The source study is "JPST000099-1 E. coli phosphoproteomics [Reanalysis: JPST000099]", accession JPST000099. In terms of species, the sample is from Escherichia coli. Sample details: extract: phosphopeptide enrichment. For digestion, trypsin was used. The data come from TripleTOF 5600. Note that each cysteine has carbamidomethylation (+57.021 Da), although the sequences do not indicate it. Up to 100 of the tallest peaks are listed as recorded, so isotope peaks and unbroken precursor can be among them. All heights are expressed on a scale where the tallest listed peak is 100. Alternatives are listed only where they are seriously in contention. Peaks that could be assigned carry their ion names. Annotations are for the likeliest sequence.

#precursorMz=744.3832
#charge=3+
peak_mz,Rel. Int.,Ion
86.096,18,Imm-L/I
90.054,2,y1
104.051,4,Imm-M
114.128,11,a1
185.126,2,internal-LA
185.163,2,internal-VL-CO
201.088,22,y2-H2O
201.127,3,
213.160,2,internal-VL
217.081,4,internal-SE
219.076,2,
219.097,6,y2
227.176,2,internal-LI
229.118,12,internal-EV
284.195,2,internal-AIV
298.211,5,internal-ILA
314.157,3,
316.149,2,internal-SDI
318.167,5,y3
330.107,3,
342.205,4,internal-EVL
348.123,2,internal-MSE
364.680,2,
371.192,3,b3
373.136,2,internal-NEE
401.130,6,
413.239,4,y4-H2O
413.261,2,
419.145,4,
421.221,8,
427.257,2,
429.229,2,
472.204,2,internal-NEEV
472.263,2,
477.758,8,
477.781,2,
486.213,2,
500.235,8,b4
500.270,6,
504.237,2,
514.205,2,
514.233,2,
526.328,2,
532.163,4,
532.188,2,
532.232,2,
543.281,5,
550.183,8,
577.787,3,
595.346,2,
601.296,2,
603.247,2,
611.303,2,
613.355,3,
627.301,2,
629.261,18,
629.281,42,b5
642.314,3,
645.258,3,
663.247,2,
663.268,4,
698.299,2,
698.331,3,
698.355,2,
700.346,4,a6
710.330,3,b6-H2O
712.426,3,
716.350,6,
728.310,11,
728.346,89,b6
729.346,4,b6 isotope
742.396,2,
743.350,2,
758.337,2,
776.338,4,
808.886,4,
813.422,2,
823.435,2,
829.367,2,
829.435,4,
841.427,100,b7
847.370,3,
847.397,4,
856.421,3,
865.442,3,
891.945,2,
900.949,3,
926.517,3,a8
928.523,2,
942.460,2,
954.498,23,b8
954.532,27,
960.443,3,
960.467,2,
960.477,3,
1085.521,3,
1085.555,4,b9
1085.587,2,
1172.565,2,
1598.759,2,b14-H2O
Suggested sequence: [+28.0313]-IDNEEVLIMSESDILAIVEA
ID confidence: highly likely
Lower-ranked matches: n/a
Chemical formula: C97H163N21O36S; Precursor error: -0.6 ppm; Source protein: Co-chaperonin GroES (groES, P0A6G1); Species: Escherichia coli; Precursor neutral mass: 2230.128 Da